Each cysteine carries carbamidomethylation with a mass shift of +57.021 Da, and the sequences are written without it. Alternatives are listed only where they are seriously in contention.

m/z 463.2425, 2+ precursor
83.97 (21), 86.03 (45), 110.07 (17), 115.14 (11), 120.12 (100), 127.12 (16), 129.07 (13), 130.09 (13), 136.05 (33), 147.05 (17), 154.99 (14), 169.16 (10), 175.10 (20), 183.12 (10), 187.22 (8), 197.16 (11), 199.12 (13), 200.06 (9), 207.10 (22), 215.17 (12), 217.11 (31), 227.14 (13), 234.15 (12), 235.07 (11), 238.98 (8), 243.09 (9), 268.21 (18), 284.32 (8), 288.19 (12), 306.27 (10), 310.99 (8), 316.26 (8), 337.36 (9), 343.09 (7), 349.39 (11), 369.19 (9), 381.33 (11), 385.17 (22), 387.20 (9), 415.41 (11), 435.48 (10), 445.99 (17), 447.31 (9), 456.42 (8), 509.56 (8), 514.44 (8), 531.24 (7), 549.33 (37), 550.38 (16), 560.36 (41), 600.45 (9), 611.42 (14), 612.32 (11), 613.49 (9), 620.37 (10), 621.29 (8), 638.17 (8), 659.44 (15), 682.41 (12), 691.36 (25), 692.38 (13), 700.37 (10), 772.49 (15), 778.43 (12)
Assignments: y1 +K (147.05), y2 +S (234.15), y3 +F (381.33), y5 +PA (549.33), y6 +A (620.37), y7 +A (691.36), y8 +S (778.43), b3 +FSA (306.27), y1-H2O (129.07), y1-NH3 (130.09), y5-H2O (531.24), b2-H2O (217.11), b3-H2O (288.19), a2 (207.10), y5 isotope (550.38)
Call: FSAAPAFSK
Estimated probability: 0.99
Molecular formula: C44H64N10O12; Calculated monoisotopic mass: 924.4705 Da; Explained intensity: 25%; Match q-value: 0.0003; From protein: Uncharacterized protein (TGME49_227060, S8G668); Position in protein: 752-760

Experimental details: The biological source of the sample is Toxoplasma gondii. Cleaved with trypsin. Tandem mass spectra were obtained on Orbitrap Eclipse. MS2 resolution: low (0.5 m/z tolerance).